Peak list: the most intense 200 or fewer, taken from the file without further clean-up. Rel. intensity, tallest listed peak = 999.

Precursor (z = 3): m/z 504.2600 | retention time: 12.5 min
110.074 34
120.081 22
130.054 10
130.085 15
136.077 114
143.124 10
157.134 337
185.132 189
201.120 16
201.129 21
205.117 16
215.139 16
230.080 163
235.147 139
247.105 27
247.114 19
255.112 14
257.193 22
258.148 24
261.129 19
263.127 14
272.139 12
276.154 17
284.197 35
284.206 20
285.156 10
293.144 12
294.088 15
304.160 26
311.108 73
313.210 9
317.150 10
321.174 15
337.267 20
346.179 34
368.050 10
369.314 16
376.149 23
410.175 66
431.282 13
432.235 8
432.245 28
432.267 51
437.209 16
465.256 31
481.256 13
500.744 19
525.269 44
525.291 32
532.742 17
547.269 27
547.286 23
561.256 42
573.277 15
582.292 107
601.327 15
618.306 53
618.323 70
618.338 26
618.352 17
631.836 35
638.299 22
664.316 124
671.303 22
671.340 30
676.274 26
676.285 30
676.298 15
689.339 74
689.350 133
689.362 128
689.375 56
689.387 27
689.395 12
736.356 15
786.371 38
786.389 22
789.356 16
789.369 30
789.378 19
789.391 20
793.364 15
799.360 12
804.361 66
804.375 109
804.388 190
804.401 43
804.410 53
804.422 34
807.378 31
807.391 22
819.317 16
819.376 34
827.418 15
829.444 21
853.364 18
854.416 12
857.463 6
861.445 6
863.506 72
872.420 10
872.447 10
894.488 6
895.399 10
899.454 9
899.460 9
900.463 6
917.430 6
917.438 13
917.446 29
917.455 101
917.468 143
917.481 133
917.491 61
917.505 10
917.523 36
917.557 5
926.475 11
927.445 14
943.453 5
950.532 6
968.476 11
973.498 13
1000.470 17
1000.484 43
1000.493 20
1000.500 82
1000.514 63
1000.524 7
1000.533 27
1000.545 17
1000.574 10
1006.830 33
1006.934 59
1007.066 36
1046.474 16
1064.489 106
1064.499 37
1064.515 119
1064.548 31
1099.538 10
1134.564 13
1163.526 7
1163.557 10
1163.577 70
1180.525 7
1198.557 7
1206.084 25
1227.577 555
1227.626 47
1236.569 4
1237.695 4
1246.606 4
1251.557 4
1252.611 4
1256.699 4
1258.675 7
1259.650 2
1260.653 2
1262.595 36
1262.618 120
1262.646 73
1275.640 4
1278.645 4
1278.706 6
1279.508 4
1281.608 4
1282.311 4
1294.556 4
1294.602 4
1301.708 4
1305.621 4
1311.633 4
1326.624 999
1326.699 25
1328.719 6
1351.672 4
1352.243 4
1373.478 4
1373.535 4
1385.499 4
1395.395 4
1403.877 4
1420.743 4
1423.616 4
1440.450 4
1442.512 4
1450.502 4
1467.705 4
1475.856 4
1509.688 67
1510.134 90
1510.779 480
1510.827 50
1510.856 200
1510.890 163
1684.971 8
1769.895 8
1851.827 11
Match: AIVYM(+15.99)IDAADREK 99%
Modified residues: oxidation on M5
Mass error: +5.6 ppm
Share of listed intensity explained: 40%
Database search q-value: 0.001
What each peak is: y2 +EK 276.154, y4 +DR 547.286, y5 +A 618.323, y6 +A 689.362, y7 +D 804.388, y8 +I 917.468, y9 +M(+15.99) 1064.499, y10 +Y 1227.577, y11 +V 1326.624, b2 +AI 185.132, b3 +V 284.197, b11++ 618.306, y1-NH3 130.085, y2-H2O 258.148, y6-H2O 671.340, y7-H2O 786.371, y8-H2O 899.460, y9-CH4SO 1000.514, y10-CH4SO 1163.577, y11-CH4SO 1262.646, b6-H2O 689.375, b7-H2O 804.401, b8-CH4SO 829.444, a2 157.134, internal VYM(+15.99) 410.175, imm Y 136.077, y8-H2O M+1 900.463

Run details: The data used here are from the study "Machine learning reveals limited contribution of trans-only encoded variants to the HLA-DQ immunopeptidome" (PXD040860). Derived from Homo sapiens. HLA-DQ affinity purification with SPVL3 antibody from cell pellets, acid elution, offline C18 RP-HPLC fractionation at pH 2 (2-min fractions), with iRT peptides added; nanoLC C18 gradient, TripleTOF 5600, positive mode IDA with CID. Conditions of this sample: run type: fraction series; strain: IHW09084; material: HLA-homozygous B lymphoblastoid cells; medium: RPMI with 15% fetal bovine serum and sodium pyruvate; extract: HLA-DQ-bound peptides (SPVL3 antibody affinity eluate); fraction: RP-HPLC fraction 20. Protease digestion: not performed. The measurements were made on TripleTOF 5600.